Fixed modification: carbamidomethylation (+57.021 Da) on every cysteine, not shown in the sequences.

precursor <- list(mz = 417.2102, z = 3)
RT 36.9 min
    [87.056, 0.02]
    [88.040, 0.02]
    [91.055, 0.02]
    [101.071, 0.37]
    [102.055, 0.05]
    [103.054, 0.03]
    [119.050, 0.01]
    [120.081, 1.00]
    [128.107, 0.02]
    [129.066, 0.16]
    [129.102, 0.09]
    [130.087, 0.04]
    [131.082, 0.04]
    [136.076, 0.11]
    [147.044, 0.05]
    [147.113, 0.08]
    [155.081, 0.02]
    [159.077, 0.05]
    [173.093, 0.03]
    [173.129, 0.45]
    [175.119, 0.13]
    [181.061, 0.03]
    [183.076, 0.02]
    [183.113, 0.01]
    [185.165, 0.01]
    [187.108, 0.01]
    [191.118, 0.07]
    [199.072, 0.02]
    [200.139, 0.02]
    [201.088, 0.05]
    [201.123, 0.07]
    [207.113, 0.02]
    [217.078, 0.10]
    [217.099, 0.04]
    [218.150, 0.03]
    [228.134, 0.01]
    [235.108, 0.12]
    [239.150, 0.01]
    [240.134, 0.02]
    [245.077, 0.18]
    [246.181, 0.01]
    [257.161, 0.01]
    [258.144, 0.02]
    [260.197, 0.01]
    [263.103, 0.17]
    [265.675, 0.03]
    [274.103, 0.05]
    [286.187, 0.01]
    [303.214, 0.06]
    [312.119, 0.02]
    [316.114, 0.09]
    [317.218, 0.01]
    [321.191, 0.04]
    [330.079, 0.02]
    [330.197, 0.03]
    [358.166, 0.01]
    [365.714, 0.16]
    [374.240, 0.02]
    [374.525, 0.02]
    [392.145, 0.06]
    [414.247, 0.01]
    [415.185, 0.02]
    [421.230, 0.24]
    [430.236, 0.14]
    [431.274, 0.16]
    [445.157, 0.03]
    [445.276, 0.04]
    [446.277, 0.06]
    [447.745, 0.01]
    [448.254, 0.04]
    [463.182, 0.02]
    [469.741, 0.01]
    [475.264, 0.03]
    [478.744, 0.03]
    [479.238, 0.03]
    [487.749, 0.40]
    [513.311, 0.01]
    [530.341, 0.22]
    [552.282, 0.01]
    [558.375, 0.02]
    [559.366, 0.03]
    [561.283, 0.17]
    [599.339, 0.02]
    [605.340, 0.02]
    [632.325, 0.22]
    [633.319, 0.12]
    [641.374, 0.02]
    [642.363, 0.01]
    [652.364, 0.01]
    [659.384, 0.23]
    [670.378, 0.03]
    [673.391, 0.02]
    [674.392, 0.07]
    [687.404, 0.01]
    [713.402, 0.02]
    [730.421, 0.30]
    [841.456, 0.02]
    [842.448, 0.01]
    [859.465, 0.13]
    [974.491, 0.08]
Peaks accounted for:
  175.119 y1
  303.214 y2
  431.274 y3
  530.341 y4
  265.675 y4++
  659.384 y5
  330.197 y5++
  730.421 y6
  365.714 y6++
  859.465 y7
  430.236 y7++
  974.491 y8
  487.749 y8++
  561.283 y9++
  374.525 y9+++
  129.066 b2
  286.187 y2-NH3
  414.247 y3-NH3
  513.311 y4-NH3
  257.161 y4-NH3++
  641.374 y5-H2O
  642.363 y5-NH3
  321.191 y5-H2O++
  841.456 y7-H2O
  421.230 y7-H2O++
  478.744 y8-H2O++
  479.238 y8-NH3++
  552.282 y9-H2O++
  101.071 a2
  173.093 internal EA-CO
  183.076 internal EA-H2O
  200.139 internal VQ-CO
  201.088 internal EA
  228.134 internal VQ
  235.108 internal FD-CO
  245.077 internal DE
  263.103 internal FD
  316.114 internal DEA
  392.145 internal FDE
  445.157 internal DEAE
  463.182 internal AFDE
  88.040 imm D
  102.055 imm E
  120.081 imm F
Peptide matches:
1. GAFDEAEVQKR - secure
Mods: none
Molecular formula: C53H84N16O19
Calculated monoisotopic mass: 1248.6099 Da
Precursor error: -0.9 ppm
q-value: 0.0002
From protein: Small ribosomal subunit protein bS16 (rpsP, D8DW52)
Position in protein: 92-102
Protein's organism: Segatella baroniae
Precursor neutral mass: 1248.609 Da
Apparently also in the isolation window: TGDIAGGLK (2+), giving y1 147.113, b2 159.077, y2 260.197, b3 274.103, y3 317.218, y4 374.240, y5 445.276, y7 673.391

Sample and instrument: The material is from Segatella baroniae B14. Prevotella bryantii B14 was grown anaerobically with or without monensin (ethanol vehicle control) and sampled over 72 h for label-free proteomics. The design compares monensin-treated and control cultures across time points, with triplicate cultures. Protein extraction, SDS-PAGE, in-gel tryptic digest, STAGE tips; nano-LC (C18, 110 min gradient) on Q Exactive HF-X, label-free quantification with MaxQuant. Experimental condition: strain: B14; material: cells; medium: M2-B. Protease: trypsin. The experiment used HCD for fragmentation.